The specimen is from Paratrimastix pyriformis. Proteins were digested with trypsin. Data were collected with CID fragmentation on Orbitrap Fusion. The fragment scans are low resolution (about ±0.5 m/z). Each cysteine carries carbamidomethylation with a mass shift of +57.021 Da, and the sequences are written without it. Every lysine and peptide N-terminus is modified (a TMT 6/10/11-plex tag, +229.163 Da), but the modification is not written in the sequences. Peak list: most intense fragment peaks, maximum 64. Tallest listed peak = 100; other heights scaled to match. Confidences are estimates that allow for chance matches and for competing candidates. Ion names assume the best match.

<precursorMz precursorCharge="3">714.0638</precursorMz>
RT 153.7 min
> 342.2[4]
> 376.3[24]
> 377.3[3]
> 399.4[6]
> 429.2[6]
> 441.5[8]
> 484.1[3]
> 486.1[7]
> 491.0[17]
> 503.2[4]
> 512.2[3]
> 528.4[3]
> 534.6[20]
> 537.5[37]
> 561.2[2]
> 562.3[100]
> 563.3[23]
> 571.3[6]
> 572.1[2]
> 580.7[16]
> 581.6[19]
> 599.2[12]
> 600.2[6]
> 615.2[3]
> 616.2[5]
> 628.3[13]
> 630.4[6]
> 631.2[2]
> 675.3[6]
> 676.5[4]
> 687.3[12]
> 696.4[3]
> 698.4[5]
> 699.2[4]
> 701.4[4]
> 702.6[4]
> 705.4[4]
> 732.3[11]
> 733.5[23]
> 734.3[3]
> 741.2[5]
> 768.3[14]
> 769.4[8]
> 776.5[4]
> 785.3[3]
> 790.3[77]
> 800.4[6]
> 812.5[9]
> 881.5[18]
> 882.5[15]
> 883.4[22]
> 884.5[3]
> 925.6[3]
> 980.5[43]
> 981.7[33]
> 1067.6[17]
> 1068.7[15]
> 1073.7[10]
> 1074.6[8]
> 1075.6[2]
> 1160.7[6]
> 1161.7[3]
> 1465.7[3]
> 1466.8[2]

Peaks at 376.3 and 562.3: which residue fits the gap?
The observed gap, 186.0, agrees with the residue mass of tryptophan (W), 186.1.

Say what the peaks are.
* 376.3 = y1+
* 562.3 = y2+
* 675.3 = y3+
* 732.3 = y4+
* 1073.7 = y7+
* 537.5 = y7++
* 1160.7 = y8+
* 580.7 = y8++
* 630.4 = y9++
* 687.3 = y10++
* 768.3 = b4+
* 881.5 = b5+
* 441.5 = b5++
* 980.5 = b6+
* 491.0 = b6++
* 1067.6 = b7+
* 534.6 = b7++
* 1465.7 = b11+
* 733.5 = b11++
* 790.3 = b12++
* 883.4 = b13++
* 377.3 = y1+ isotope
* 563.3 = y2+ isotope
* 769.4 = b4+ isotope
* 981.7 = b6+ isotope
* 1074.6 = y7+ isotope
* 1161.7 = y8+ isotope
* 1466.8 = b11+ isotope

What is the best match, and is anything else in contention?
DFYIIVSPDEGIWK
Estimated confidence: confident, 99%
Other contenders: -

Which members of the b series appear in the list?
b4, b5, b6, b7, b11, b12 and b13.

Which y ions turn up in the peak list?
y1, y2, y3, y4, y7, y8, y9 and y10.

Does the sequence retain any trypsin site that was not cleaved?
Missed sites: 0.

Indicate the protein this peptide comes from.
NEDD8-conjugating enzyme UBC12 (PAPYR_7499, A0ABQ8UCW9), residues 62 to 75.